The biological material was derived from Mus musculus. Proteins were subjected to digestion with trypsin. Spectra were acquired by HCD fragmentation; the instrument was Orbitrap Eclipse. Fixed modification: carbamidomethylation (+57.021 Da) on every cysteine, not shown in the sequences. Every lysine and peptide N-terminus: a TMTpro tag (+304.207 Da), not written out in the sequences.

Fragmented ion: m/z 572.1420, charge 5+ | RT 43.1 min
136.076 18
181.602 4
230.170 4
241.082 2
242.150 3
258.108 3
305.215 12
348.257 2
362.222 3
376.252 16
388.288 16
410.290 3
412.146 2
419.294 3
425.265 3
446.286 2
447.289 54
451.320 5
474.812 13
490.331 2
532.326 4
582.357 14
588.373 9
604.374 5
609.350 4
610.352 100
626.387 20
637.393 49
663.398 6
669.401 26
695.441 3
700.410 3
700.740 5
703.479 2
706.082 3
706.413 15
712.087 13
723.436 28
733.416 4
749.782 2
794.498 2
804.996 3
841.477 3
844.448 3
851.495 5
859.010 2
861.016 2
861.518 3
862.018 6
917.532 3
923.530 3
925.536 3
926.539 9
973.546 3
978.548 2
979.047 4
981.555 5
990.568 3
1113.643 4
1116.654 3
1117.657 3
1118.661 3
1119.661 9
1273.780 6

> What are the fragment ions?
y(1) +K at 451.32, y(4)++ +VLR at 410.29, y(5)++ +E at 474.81, y(6)++ +D at 532.33, y(8) +PL at 1273.78, y(8)++ at 637.39, y(8)+++ at 425.27, y(10)+++ +GK at 588.37, y(11)+++ +N at 626.39, y(12)+++ +E at 669.40, y(13)+++ +Q at 712.09, y(14)+++ +L at 749.78, b(1) +A at 376.25, b(2) +A at 447.29, b(3) +Y at 610.35, b(4) +L at 723.44, b(5) +Q at 851.50, y(3)-NH3 at 703.48, a(1) at 348.26, a(2) at 419.29, a(3) at 582.36, a(4) at 695.44, internal LQ at 242.15, internal QE at 258.11, internal GK at 490.33, internal NGK at 604.37, internal ENGK at 733.42, Imm-Y at 136.08, tag ion at 305.22

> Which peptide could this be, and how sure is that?
AAYLQENGKPLDEVLRK
Confidence in the match: 99%
Competing matches: nothing close

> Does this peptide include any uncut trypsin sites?
The number of missed sites is 1: after R16.

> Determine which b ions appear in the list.
b1, b2, b3, b4 and b5.

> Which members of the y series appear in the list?
y1, y4, y5, y6, y8, y10, y11, y12, y13 and y14.